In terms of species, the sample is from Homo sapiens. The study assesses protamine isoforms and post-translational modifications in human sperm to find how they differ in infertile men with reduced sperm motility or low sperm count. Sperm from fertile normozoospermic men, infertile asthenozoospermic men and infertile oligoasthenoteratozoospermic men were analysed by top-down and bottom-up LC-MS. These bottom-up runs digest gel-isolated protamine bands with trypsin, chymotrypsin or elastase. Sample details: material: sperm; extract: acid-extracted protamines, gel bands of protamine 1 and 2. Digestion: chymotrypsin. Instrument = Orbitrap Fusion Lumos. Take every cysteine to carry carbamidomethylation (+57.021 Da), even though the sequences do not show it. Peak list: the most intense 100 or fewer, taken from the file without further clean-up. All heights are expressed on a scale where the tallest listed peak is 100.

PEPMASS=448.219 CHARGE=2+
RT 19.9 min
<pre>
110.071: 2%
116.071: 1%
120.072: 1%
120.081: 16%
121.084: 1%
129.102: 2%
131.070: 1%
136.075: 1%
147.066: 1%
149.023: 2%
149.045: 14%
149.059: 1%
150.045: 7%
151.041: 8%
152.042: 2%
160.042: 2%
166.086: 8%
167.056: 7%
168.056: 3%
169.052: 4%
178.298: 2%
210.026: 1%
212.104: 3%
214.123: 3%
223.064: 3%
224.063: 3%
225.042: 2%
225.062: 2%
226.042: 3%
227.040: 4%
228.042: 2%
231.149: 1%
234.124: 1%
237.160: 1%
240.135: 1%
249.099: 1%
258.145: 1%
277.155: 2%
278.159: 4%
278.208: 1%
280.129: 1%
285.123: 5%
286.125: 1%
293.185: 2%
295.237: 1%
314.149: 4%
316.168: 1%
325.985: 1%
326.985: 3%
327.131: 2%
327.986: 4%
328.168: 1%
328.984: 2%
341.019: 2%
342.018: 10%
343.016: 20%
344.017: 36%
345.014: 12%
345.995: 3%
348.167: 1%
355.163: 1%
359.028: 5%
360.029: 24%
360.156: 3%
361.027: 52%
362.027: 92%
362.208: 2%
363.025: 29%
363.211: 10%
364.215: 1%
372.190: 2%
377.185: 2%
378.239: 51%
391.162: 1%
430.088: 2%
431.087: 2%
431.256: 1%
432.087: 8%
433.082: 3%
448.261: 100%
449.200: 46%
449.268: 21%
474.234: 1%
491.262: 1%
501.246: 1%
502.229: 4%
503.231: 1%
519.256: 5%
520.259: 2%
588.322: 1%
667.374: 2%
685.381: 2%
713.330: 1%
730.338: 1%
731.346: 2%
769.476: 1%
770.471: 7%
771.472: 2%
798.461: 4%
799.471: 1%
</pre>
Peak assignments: 120.081 [immonium F] | 121.084 [immonium F M+1] | 166.086 [y1] | 240.135 [b2-H2O] | 258.145 [b2] | 280.129 [y2] | 355.163 [b3-NH3] | 360.156 [y3-NH3] | 372.190 [b3] | 377.185 [y3] | 491.262 [a4] | 501.246 [b4-H2O] | 502.229 [b4-NH3] | 503.231 [b4-NH3 M+1] | 519.256 [b4] | 520.259 [b4 M+1] | 713.330 [b6-NH3]
Shortlist:
* KENFPNF: 90%
PTMs: none
Calculated monoisotopic mass: 894.4236 Da
Intensity explained: 7%
Observed mass: 894.423 Da
Termini: one end was not made by the enzyme
Order not shown by the fragments: K1-E2